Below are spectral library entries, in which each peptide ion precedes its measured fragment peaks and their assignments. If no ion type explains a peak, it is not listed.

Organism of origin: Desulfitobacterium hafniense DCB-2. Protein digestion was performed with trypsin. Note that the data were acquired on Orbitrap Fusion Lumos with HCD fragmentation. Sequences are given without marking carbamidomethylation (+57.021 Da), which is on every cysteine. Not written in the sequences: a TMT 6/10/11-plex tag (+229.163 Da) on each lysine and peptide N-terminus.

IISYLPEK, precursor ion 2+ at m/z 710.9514
  136.077, 6 = imm. Y
  230.172, 100 = intact tag
  315.262, 29 = a1
  343.258, 46 = b1
  376.280, 29 = y1
  428.348, 4 = a2
  456.343, 22 = b2
  525.366, 8 = b3-18
  543.377, 21 = b3
  602.377, 87 = y3
  678.445, 15 = a4
  688.430, 16 = b4-18
  706.440, 31 = b4
  715.462, 19 = y4
  791.530, 6 = a5
  819.525, 28 = b5
  878.526, 7 = y5
  965.558, 17 = y6
  1078.644, 13 = y7
Match confidence: 0.99

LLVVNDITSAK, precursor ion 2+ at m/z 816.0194
  230.172, 100 = intact tag
  315.263, 24 = a1
  343.258, 66 = b1
  376.279, 32 = y1
  428.217, 6 = int. VVND
  428.347, 11 = a2
  447.317, 16 = y2
  456.343, 79 = b2
  527.416, 6 = a3
  534.350, 31 = y3
  555.413, 46 = b3
  626.485, 8 = a4
  635.398, 24 = y4
  654.482, 24 = b4
  748.484, 39 = y5
  768.525, 13 = b5
  863.509, 11 = y6
  883.553, 58 = b6
  977.553, 30 = y7
  996.638, 12 = b7
  1076.625, 37 = y8
  1097.686, 7 = b8
  1175.694, 17 = y9
  1271.746, 8 = y10-17
  1288.780, 22 = y10
Match confidence: 0.99

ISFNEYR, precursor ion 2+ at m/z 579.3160
  102.056, 6 = imm. E
  112.088, 6 = imm. R-17
  120.082, 20 = imm. F
  136.077, 25 = imm. Y
  158.094, 25 = y1-17
  175.121, 52 = y1
  230.173, 100 = intact tag
  315.263, 15 = a1
  321.159, 13 = y2-17
  338.186, 52 = y2
  343.258, 18 = b1
  430.291, 20 = b2
  549.366, 6 = a3
  577.361, 18 = b3
  663.411, 9 = a4
  691.405, 32 = b4
  792.453, 20 = a5
  815.375, 21 = y6
  820.448, 29 = b5
Match confidence: 0.99

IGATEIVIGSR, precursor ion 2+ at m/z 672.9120
  158.094, 14 = y1-17
  175.121, 31 = y1
  185.167, 4 = int. IV-28
  213.162, 5 = int. IV
  230.172, 99 = intact tag
  231.100, 6 = int. TE
  245.127, 8 = y2-17
  262.154, 5 = y2
  302.149, 17 = y3-17
  315.263, 31 = a1
  319.176, 11 = y3
  342.204, 6 = int. EIV
  343.258, 23 = b1
  344.185, 5 = int. TEI
  359.160, 10 = int. GATE
  400.280, 14 = b2
  415.234, 11 = y4-17
  432.261, 10 = y4
  443.323, 8 = a3
  471.318, 15 = b3
  531.330, 9 = y5
  544.371, 3 = a4
  554.356, 5 = b4-18
  572.366, 14 = b4
  644.415, 25 = y6
  663.907, 13 = prec-18^2
  683.400, 5 = b5-18
  701.410, 100 = b5
  773.458, 8 = y7
  786.500, 12 = a6
  814.495, 71 = b6
  874.507, 14 = y8
  885.569, 5 = a7
  913.564, 48 = b7
  945.544, 12 = y9
  984.556, 5 = y10-18
  1002.566, 89 = y10
  1026.649, 9 = b8
  1083.671, 5 = b9
Match confidence: 0.99

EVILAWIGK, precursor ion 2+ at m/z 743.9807
  159.093, 9 = imm. W
  230.172, 62 = intact tag
  331.221, 19 = a1
  359.216, 75 = b1
  376.279, 33 = y1
  430.292, 24 = a2
  433.302, 58 = y2
  458.286, 83 = b2
  543.375, 12 = a3
  546.386, 37 = y3
  571.371, 100 = b3
  684.456, 63 = b4
  732.468, 41 = y4
  755.493, 66 = b5
  803.504, 50 = y5
  913.579, 20 = a6
  916.590, 39 = y6
  941.575, 28 = b6
  1029.677, 22 = y7
  1054.658, 12 = b7
  1128.739, 15 = y8
Match confidence: 0.99

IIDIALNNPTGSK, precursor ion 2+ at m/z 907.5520
  228.136, 3 = int. LN
  229.095, 3 = int. NN
  230.172, 82 = intact tag
  300.158, 2 = int. DIA
  315.262, 28 = a1
  342.205, 4 = int. IDI
  343.258, 42 = b1
  376.279, 20 = y1
  413.243, 3 = int. IDIA
  428.347, 4 = a2
  456.343, 16 = b2
  463.313, 10 = y2
  520.334, 24 = y3
  571.371, 100 = b3
  621.382, 6 = y4
  656.460, 6 = a4
  684.456, 31 = b4
  700.426, 7 = y5-18
  718.436, 67 = y5
  727.496, 4 = a5
  755.493, 42 = b5
  815.452, 4 = y6-17
  832.479, 15 = y6
  840.581, 3 = a6
  868.577, 18 = b6
  898.542, 3 = prec-18^2
  899.034, 4 = prec-17^2
  929.496, 4 = y7-17
  946.523, 15 = y7
  954.623, 3 = a7
  982.623, 12 = b7
  1059.606, 11 = y8
  1079.631, 3 = b8-17
  1096.665, 15 = b8
  1113.620, 2 = y9-17
  1130.645, 15 = y9
  1243.731, 9 = y10
  1358.761, 4 = y11
  1471.845, 5 = y12
Match confidence: 0.99